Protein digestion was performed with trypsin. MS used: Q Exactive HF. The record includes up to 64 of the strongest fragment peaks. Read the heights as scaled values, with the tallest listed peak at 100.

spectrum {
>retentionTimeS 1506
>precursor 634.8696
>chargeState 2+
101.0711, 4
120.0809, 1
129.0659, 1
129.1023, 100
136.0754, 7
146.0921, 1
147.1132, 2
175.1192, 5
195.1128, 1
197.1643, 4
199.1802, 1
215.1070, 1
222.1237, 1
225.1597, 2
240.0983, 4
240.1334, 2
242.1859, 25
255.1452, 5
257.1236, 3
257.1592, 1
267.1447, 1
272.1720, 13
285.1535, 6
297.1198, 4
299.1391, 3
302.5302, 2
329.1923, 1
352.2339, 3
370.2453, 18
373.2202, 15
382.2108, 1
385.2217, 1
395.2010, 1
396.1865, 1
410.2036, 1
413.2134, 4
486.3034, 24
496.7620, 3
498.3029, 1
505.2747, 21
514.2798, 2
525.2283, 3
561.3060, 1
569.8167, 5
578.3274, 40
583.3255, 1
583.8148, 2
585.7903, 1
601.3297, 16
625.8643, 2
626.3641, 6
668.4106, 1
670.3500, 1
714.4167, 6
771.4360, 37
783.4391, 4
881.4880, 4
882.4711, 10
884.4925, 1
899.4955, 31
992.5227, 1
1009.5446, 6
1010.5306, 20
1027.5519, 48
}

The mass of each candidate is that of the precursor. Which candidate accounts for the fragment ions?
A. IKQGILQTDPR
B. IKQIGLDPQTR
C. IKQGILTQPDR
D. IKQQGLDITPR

Best fit: D

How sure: confident
Fragment ions: 101.07 (Imm-Q), 175.12 (y1), 225.16 (b2-NH3), 242.19 (b2), 255.15 (y2-NH3), 257.12 (int QQ), 257.16 (int KQ), 272.17 (y2), 352.23 (b3-H2O), 370.25 (b3), 373.22 (y3), 385.22 (int KQQ), 486.30 (y4), 498.30 (b4), 505.27 (y9-H2O++), 514.28 (y9++), 569.82 (y10-NH3++), 578.33 (y10++), 583.33 (y5-H2O), 601.33 (y5), 625.86 (precursor-H2O++), 668.41 (b6), 714.42 (y6), 771.44 (y7), 783.44 (b7), 881.49 (y8-H2O), 882.47 (y8-NH3), 899.50 (y8), 1009.54 (y9-H2O), 1010.53 (y9-NH3), 1027.55 (y9)